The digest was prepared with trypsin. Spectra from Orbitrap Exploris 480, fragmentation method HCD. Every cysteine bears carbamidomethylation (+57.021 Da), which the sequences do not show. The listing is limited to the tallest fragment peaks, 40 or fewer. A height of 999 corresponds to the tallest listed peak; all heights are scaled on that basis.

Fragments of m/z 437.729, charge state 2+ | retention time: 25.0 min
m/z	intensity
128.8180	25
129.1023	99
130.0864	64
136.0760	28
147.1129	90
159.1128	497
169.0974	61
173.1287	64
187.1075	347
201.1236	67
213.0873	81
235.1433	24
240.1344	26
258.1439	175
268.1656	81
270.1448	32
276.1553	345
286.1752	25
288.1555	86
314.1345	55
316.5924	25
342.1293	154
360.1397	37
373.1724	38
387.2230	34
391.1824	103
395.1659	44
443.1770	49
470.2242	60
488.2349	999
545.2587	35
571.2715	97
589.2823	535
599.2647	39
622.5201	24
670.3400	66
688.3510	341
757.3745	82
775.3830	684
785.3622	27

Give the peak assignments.
147.1129 -> y1, 276.1553 -> y2, 391.1824 -> y3, 488.2349 -> y4, 589.2823 -> y5, 688.3510 -> y6, 775.3830 -> y7, 187.1075 -> b2, 286.1752 -> b3, 387.2230 -> b4, 129.1023 -> y1-H2O, 130.0864 -> y1-NH3, 258.1439 -> y2-H2O, 373.1724 -> y3-H2O, 470.2242 -> y4-H2O, 571.2715 -> y5-H2O, 670.3400 -> y6-H2O, 757.3745 -> y7-H2O, 169.0974 -> b2-H2O, 268.1656 -> b3-H2O, 159.1128 -> a2, 173.1287 -> internal VT-CO, 201.1236 -> internal VT, 213.0873 -> internal PD, 270.1448 -> internal SVT-H2O, 288.1555 -> internal SVT, 314.1345 -> internal TPD, 342.1293 -> internal PDE, 443.1770 -> internal TPDE

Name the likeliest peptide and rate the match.
VSVTPDEK (0.99)

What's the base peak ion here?
m/z 488.2349, ion y4, the last 4 residues (PDEK), charge 1+.